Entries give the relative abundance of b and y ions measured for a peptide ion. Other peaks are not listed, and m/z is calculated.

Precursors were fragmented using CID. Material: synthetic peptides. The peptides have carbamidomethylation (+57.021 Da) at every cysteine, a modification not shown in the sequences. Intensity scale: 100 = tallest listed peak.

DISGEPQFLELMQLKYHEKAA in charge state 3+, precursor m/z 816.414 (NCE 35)
229.118/1 <b2>
289.187/1 <y3>
316.150/1 <b3>
373.172/1 <b4>
418.230/1 <y4>
423.727/1 <y7++>
480.269/1 <y8++>
502.214/4 <b5>
544.298/1 <y9++>
555.289/1 <y5>
599.267/1 <b6>
666.361/1 <y11++>
718.352/1 <y6>
727.326/1 <b7>
730.882/1 <y12++>
787.424/2 <y13++>
846.447/1 <y7>
860.958/1 <y14++>
865.445/1 <b15++>
874.394/1 <b8>
924.987/1 <y15++>
946.977/1 <b16++>
959.531/1 <y8>
973.514/71 <y16++>
987.478/1 <b9>
1038.035/6 <y17++>
1066.546/20 <y18++>
1080.027/1 <b18++>
1087.589/1 <y9>
1110.062/100 <y19++>
1116.521/1 <b10>
1144.075/1 <b19++>
1166.604/1 <y20++>
1218.630/1 <y10>
1229.605/1 <b11>
1331.714/1 <y11>
1360.645/1 <b12>
1460.757/1 <y12>
1720.909/1 <y14>
1729.883/1 <b15>

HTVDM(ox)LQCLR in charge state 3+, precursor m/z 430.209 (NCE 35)
175.119/9 <y1>
224.620/1 <y3++>
227.108/1 <b4++>
239.114/2 <b2>
288.203/8 <y2>
288.650/10 <y4++>
300.626/20 <b5++>
338.182/6 <b3>
345.192/13 <y5++>
357.168/20 <b6++>
418.710/100 <y6++>
421.197/69 <b7++>
448.234/34 <y3>
453.209/5 <b4>
476.223/4 <y7++>
501.213/14 <b8++>
525.757/4 <y8++>
557.755/9 <b9++>
576.281/41 <y9++>
576.292/41 <y4>
600.245/37 <b5>
689.376/9 <y5>
713.329/9 <b6>
841.387/2 <b7>
1001.418/1 <b8>

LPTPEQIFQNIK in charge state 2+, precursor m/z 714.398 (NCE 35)
211.144/2 <b2>
260.197/3 <y2>
312.192/15 <b3>
374.240/8 <y3>
409.245/1 <b4>
445.758/2 <y7++>
502.298/9 <y4>
510.280/2 <y8++>
538.287/5 <b5>
558.806/89 <y9++>
609.330/57 <y10++>
649.367/46 <y5>
657.856/36 <y11++>
666.346/8 <b6>
762.451/22 <y6>
779.430/12 <b7>
890.509/32 <y7>
926.498/10 <b8>
1019.552/9 <y8>
1054.557/8 <b9>
1116.605/100 <y9>
1168.600/12 <b10>
1217.652/25 <y10>
1281.684/7 <b11>
1314.705/3 <y11>

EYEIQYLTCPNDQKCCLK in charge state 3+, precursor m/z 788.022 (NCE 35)
260.197/1 <y2>
293.113/1 <b2>
354.680/2 <y5++>
420.228/1 <y3>
422.156/3 <b3>
476.223/3 <y7++>
533.244/2 <y8++>
535.240/3 <b4>
580.258/2 <y4>
581.771/21 <y9++>
661.786/35 <y10++>
663.298/10 <b5>
708.353/3 <y5>
712.310/49 <y11++>
768.852/100 <y12++>
826.362/5 <b6>
836.412/1 <y6>
850.384/91 <y13++>
891.904/1 <b14++>
914.413/83 <y14++>
939.446/2 <b7>
970.955/24 <y15++>
1035.476/22 <y16++>
1040.494/3 <b8>
1051.934/2 <b16++>
1065.482/3 <y8>
1108.476/2 <b17++>
1117.008/2 <y17++>
1162.534/2 <y9>
1200.524/2 <b9>
1297.577/1 <b10>
1411.620/1 <b11>